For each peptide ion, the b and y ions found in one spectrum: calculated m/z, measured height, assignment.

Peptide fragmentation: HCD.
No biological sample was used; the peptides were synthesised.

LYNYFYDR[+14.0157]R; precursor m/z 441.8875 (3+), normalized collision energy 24
'173.121': 2 = y2^2+
'175.119': 1 = y1
'277.155': 4 = b2
'345.236': 6 = y2
'385.701': 3 = y5^2+
'467.233': 10 = y6^2+
'524.254': 100 = y7^2+
'605.786': 82 = y8^2+

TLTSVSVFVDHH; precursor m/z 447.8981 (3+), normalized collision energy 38
'156.077': 100 = y1
'215.139': 36 = b2
'254.119': 3 = y4^2+
'293.136': 32 = y2
'316.187': 3 = b3
'327.653': 3 = y5^2+
'408.163': 25 = y3
'507.231': 22 = y4
'654.299': 29 = y5
'753.368': 6 = y6
'840.400': 10 = y7

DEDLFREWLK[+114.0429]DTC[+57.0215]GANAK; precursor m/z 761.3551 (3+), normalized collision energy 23
'147.113': 18 = y1
'218.150': 7 = y2
'245.077': 26 = b2
'332.193': 6 = y3
'360.104': 45 = b3
'460.251': 16 = y5
'473.188': 20 = b4
'539.751': 57 = y9^2+
'546.243': 12 = b8^2+
'596.293': 17 = y10^2+
'602.785': 14 = b9^2+
'620.282': 45 = y6
'689.333': 11 = y11^2+
'721.330': 33 = y7
'723.854': 36 = b10^2+
'776.357': 9 = b6
'781.368': 27 = b11^2+
'831.892': 46 = b12^2+
'836.357': 75 = y8
'905.439': 100 = y14^2+
'911.907': 13 = b13^2+
'961.981': 22 = y15^2+
'1019.494': 77 = y16^2+
'1078.495': 40 = y9
'1091.479': 30 = b8
'1204.563': 55 = b9

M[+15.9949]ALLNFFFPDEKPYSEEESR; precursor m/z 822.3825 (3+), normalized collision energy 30
'175.119': 6 = y1
'219.080': 79 = b2
'262.151': 15 = y2
'332.164': 96 = b3
'391.194': 7 = y3
'445.248': 10 = b4
'498.717': 10 = y8^2+
'520.236': 7 = y4
'559.291': 5 = b5
'562.765': 4 = y9^2+
'627.286': 11 = y10^2+
'649.279': 3 = y5
'684.799': 4 = y11^2+
'706.359': 11 = b6
'733.326': 95 = y12^2+
'736.311': 10 = y6
'806.860': 55 = y13^2+
'880.394': 34 = y14^2+
'899.374': 4 = y7
'953.928': 39 = y15^2+
'996.427': 100 = y8
'1010.950': 55 = y16^2+
'1067.492': 56 = y17^2+
'1124.034': 28 = y18^2+
'1124.522': 49 = y9
'1159.552': 4 = y19^2+
'1253.564': 12 = y10
'1368.591': 5 = y11
'1465.644': 55 = y12
'1612.713': 13 = y13

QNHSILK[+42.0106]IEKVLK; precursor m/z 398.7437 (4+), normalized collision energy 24
'147.113': 20 = y1
'234.104': 5 = b4^2+
'244.184': 2 = y4^2+
'260.197': 10 = y2
'300.536': 1 = y7^3+
'338.230': 13 = y8^3+
'359.265': 8 = y3
'365.247': 13 = y6^2+
'380.168': 2 = b3
'432.240': 1 = b7^2+
'450.300': 100 = y7^2+
'450.622': 8 = y11^3+
'467.200': 17 = b4
'482.621': 3 = b12^3+
'487.360': 11 = y4
'488.636': 16 = y12^3+
'506.842': 82 = y8^2+
'563.384': 7 = y9^2+
'580.284': 1 = b5
'606.900': 10 = y10^2+
'616.403': 28 = y5
'693.368': 23 = b6
'729.487': 32 = y6
'899.592': 7 = y7

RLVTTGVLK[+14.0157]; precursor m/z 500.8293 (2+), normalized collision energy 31
'161.128': 100 = y1
'270.192': 1 = b2
'274.213': 50 = y2
'286.182': 3 = b5^2+
'364.227': 2 = b7^2+
'373.281': 3 = y3
'430.302': 6 = y4
'470.309': 3 = b4
'531.350': 5 = y5
'628.378': 44 = b6
'632.398': 12 = y6
'727.446': 90 = b7
'731.466': 17 = y7
'840.530': 84 = b8
'844.550': 29 = y8

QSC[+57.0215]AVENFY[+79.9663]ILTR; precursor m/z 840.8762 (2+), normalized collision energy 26
'175.119': 6 = y1
'216.098': 11 = b2
'276.167': 18 = y2
'376.129': 12 = b3
'389.251': 18 = y3
'447.166': 21 = b4
'502.335': 14 = y4
'546.234': 12 = b5
'733.331': 13 = y11^2+
'745.364': 23 = y5
'776.847': 5 = y12^2+
'892.433': 27 = y6
'1006.476': 63 = y7
'1135.518': 100 = y8
'1234.587': 44 = y9
'1305.624': 22 = y10
'1465.655': 5 = y11